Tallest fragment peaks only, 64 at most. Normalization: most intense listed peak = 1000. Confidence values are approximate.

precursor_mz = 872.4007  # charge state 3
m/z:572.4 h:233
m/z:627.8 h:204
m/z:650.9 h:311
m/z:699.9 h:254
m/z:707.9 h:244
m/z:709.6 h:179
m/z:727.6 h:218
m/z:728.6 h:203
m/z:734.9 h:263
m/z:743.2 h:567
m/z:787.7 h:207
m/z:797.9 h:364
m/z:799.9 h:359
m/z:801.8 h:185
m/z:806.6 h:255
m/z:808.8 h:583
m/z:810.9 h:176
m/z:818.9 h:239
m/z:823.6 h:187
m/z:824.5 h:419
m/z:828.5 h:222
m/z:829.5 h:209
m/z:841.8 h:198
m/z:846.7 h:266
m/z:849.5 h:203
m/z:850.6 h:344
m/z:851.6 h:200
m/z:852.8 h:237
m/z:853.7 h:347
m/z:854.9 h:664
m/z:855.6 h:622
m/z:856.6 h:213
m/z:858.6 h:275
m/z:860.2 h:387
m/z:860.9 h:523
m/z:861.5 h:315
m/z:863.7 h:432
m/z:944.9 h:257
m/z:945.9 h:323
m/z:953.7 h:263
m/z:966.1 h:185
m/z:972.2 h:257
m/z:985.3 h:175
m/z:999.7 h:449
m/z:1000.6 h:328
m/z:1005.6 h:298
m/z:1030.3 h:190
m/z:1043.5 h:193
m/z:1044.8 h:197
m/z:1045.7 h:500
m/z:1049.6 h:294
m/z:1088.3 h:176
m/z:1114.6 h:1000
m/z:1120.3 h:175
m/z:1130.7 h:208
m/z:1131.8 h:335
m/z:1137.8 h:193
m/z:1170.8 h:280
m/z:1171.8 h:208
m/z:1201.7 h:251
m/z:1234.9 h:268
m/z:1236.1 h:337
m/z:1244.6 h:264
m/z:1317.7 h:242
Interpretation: KPDRDDWESGLN[Deamidated]AMEC[Carbamidomethyl]ALHLEK
Confidence: uncertain
Interpreted peaks:
m/z:572.4 h:233 ann:unassigned
m/z:627.8 h:204 ann:unassigned
m/z:650.9 h:311 ann:unassigned
m/z:699.9 h:254 ann:unassigned
m/z:707.9 h:244 ann:b12²⁺
m/z:709.6 h:179 ann:unassigned
m/z:727.6 h:218 ann:unassigned
m/z:728.6 h:203 ann:unassigned
m/z:734.9 h:263 ann:unassigned
m/z:743.2 h:567 ann:b13²⁺ or b19³⁺
m/z:787.7 h:207 ann:y14²⁺
m/z:797.9 h:364 ann:unassigned
m/z:799.9 h:359 ann:unassigned
m/z:801.8 h:185 ann:unassigned
m/z:806.6 h:255 ann:unassigned
m/z:808.8 h:583 ann:b14²⁺
m/z:810.9 h:176 ann:unassigned
m/z:818.9 h:239 ann:unassigned
m/z:823.6 h:187 ann:unassigned
m/z:824.5 h:419 ann:unassigned
m/z:828.5 h:222 ann:unassigned
m/z:829.5 h:209 ann:unassigned
m/z:841.8 h:198 ann:unassigned
m/z:846.7 h:266 ann:unassigned
m/z:849.5 h:203 ann:unassigned
m/z:850.6 h:344 ann:unassigned
m/z:851.6 h:200 ann:unassigned
m/z:852.8 h:237 ann:unassigned
m/z:853.7 h:347 ann:unassigned
m/z:854.9 h:664 ann:unassigned
m/z:855.6 h:622 ann:unassigned
m/z:856.6 h:213 ann:unassigned
m/z:858.6 h:275 ann:unassigned
m/z:860.2 h:387 ann:unassigned
m/z:860.9 h:523 ann:unassigned
m/z:861.5 h:315 ann:unassigned
m/z:863.7 h:432 ann:unassigned
m/z:944.9 h:257 ann:unassigned
m/z:945.9 h:323 ann:unassigned
m/z:953.7 h:263 ann:b16²⁺
m/z:966.1 h:185 ann:unassigned
m/z:972.2 h:257 ann:unassigned
m/z:985.3 h:175 ann:unassigned
m/z:999.7 h:449 ann:y8
m/z:1000.6 h:328 ann:y8 isotope
m/z:1005.6 h:298 ann:unassigned
m/z:1030.3 h:190 ann:unassigned
m/z:1043.5 h:193 ann:unassigned
m/z:1044.8 h:197 ann:unassigned
m/z:1045.7 h:500 ann:b18²⁺
m/z:1049.6 h:294 ann:unassigned
m/z:1088.3 h:176 ann:unassigned
m/z:1114.6 h:1000 ann:unassigned
m/z:1120.3 h:175 ann:unassigned
m/z:1130.7 h:208 ann:y9
m/z:1131.8 h:335 ann:unassigned
m/z:1137.8 h:193 ann:unassigned
m/z:1170.8 h:280 ann:b20²⁺
m/z:1171.8 h:208 ann:unassigned
m/z:1201.7 h:251 ann:y10
m/z:1234.9 h:268 ann:unassigned
m/z:1236.1 h:337 ann:unassigned
m/z:1244.6 h:264 ann:unassigned
m/z:1317.7 h:242 ann:unassigned

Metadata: The sample derives from Mus musculus. Recorded for this sample: run type: fraction series; material: brain; extract: whole proteome, in-gel tryptic digest; fraction: 11. The proteins were cleaved with trypsin. Note that the data were acquired on LTQ Orbitrap with CID fragmentation. Fragments were measured at unit resolution, so match them within 0.5 m/z.